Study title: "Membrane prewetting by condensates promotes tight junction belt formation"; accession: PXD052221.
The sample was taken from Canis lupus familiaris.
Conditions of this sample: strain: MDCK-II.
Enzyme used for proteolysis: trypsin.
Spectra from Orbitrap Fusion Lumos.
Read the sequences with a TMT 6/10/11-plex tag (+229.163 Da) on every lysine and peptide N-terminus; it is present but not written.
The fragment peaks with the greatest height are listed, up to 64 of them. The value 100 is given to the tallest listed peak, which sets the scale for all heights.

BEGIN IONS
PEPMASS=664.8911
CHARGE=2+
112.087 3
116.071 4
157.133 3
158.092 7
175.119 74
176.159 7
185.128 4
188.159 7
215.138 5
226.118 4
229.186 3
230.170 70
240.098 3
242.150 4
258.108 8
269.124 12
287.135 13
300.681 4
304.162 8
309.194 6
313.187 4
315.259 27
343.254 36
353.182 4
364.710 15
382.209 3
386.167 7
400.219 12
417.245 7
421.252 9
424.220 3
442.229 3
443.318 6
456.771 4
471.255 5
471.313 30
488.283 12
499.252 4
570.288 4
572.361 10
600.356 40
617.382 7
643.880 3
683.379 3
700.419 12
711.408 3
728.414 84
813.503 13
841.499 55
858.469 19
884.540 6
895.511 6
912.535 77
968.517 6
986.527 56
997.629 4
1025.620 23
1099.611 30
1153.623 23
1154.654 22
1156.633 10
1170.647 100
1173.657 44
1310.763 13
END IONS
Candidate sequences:
- LQEQLALER: 99%
Mods: only the fixed ones | Formula: C55[13C]4H102N15[15N]O18 | Mass error: +1.0 ppm | Share of listed intensity explained: 71% | Bonds covered: 8 of 8 | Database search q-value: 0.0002 | Protein: LIM domain 7 (LMO7, A0A8C0QLF0) | Measured neutral mass: 1327.768 Da | Order not shown by the fragments: none
Interpreted peaks: immonium R-NH3 at 112.087 | int(LA-CO) at 157.133 | y1-NH3 at 158.092 | y1 at 175.119 | int(LA) at 185.128 | cleaved tag at 230.170 | int(QE-H2O) at 240.098 | int(QL) at 242.150 | int(QE) at 258.108 | y2-NH3 at 287.135 | y2 at 304.162 | int(QLA) at 313.187 | a1 at 315.259 | b1 at 343.254 | int(QEQ) at 386.167 | y3-NH3 at 400.219 | y3 at 417.245 | int(EQLA) at 442.229 | a2 at 443.318 | y4-NH3 at 471.255 | b2 at 471.313 | y4 at 488.283 | int(QEQL) at 499.252 | a3 at 572.361 | b3 at 600.356 | a4 at 700.419 | y6-H2O at 711.408 | b4 at 728.414 | a5 at 813.503 | b5 at 841.499 | y7 at 858.469 | a6 at 884.540 | b6-NH3 at 895.511 | b6 at 912.535 | y8-H2O at 968.517 | y8 at 986.527 | a7 at 997.629 | b7 at 1025.620 | b8 at 1154.654